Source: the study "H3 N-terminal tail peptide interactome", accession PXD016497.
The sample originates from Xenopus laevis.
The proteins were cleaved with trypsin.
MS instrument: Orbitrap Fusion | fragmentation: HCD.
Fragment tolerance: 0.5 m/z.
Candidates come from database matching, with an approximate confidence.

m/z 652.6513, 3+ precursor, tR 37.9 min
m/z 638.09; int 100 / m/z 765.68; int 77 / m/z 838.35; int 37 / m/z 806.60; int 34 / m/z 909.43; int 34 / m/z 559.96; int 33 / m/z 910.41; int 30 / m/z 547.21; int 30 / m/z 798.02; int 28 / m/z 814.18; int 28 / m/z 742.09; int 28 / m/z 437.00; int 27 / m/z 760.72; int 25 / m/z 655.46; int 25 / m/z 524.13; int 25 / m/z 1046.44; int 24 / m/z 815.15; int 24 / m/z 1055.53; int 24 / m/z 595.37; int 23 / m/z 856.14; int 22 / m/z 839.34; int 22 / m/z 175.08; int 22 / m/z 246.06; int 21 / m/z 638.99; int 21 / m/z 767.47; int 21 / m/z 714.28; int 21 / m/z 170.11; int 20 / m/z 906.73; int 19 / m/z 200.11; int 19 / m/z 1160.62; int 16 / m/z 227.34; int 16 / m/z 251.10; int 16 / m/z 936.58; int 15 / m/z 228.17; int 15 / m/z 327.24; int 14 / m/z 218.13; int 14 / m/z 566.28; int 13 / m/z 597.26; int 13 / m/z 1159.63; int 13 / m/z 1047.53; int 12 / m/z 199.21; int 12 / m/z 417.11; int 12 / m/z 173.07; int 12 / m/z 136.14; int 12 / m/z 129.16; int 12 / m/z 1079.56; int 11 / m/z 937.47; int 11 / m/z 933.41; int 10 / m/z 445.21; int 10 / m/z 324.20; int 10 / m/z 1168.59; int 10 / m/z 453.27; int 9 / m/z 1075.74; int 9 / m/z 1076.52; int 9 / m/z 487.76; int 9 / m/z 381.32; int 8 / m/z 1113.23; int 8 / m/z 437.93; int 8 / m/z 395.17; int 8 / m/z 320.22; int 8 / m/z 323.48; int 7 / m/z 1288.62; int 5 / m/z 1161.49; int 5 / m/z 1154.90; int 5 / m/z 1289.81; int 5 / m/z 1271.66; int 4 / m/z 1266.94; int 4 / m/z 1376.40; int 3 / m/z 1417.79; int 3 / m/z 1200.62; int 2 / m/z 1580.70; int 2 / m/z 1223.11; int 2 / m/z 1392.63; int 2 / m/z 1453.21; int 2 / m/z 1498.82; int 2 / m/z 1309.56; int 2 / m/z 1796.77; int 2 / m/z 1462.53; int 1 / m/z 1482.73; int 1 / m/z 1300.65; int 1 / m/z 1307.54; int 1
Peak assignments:
136.14 → immonium Y
173.07 → b(4)²⁺
175.08 → y(1)
218.13 → a(3)
246.06 → b(3)
320.22 → y(2)-H2O
395.17 → y(3)
524.13 → b(10)²⁺ or y(10)²⁺
559.96 → b(11)²⁺
595.37 → b(12)²⁺
597.26 → y(5)
742.09 → y(14)²⁺
767.47 → y(7)
806.60 → y(15)²⁺
838.35 → y(8)
839.34 → y(8) 13C
856.14 → y(16)²⁺
906.73 → y(17)²⁺
909.43 → y(9)
1046.44 → y(10)
1159.63 → y(11)
1271.66 → y(12)-NH3
1288.62 → y(12)
1289.81 → y(12) 13C
1482.73 → y(14)
Ranking:
1. SGTVEGHELHAALGAMGYR	high
Chemical formula: C83H130N26O27S
Calculated monoisotopic mass: 1954.9319 Da
Precursor neutral mass: 1954.932 Da
Order not fixed by the main ion series: S1-G2, G6-H7, L13-G14, A15-M16, G17-Y18